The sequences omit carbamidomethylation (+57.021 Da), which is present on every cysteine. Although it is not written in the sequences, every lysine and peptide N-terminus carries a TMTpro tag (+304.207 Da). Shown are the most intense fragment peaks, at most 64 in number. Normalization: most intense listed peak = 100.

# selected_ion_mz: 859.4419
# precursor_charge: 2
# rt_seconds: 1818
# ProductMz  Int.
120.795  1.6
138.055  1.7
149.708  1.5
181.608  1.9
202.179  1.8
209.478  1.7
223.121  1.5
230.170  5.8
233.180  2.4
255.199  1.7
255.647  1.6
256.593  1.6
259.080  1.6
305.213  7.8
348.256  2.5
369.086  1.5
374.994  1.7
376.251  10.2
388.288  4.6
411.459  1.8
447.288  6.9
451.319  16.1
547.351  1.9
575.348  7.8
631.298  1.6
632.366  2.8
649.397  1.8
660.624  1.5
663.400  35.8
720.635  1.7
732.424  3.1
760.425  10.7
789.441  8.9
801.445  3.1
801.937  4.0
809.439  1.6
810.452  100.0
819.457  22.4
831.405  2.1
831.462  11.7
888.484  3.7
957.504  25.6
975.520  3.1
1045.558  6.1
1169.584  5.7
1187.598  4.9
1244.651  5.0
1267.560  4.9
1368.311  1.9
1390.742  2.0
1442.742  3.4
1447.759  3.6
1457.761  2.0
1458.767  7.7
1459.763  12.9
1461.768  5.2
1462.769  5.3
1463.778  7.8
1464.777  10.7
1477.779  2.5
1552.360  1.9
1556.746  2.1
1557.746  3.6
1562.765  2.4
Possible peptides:
1. AAQGQAGS[Phospho]PDK (confidence 0.99)
Molecular formula: C57[13C]14H119N16[15N]4O26P
Theoretical neutral mass: 1716.8693 Da
Error: -0.0 ppm
Cleavages seen: 9 of 10
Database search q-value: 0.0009
Protein match: SRC kinase signaling inhibitor 1 (SRCIN1, Q9C0H9)
Location: 1111-1121
Species: Homo sapiens
Precursor neutral mass: 1716.869 Da
Residues whose order the peaks leave open: P9-D10
Fragment matches: whole tag = 305.213, a1 = 348.256, b1 = 376.251, b2 = 447.288, y1 = 451.319, a3 = 547.351, b3 = 575.348, b4 = 632.366, y3 = 663.400, y4-H3PO4 = 732.424, b5 = 760.425, y5-H3PO4 = 789.441, parent-H3PO4++ = 810.452, b6 = 831.462, b7 = 888.484, b8-H3PO4 = 957.504, y8-H3PO4 = 1045.558, b10-H3PO4 = 1169.584, y10-H3PO4 = 1244.651, b10 = 1267.560

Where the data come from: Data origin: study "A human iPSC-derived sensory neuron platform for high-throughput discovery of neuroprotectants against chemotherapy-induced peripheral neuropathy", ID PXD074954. The sample was taken from Homo sapiens. Sample details: run type: fraction series; extract: Fe-NTA phosphopeptide enrichment; fraction: 16. Digest: trypsin. The fragmentation method was HCD, and the measurements were made on Orbitrap Ascend.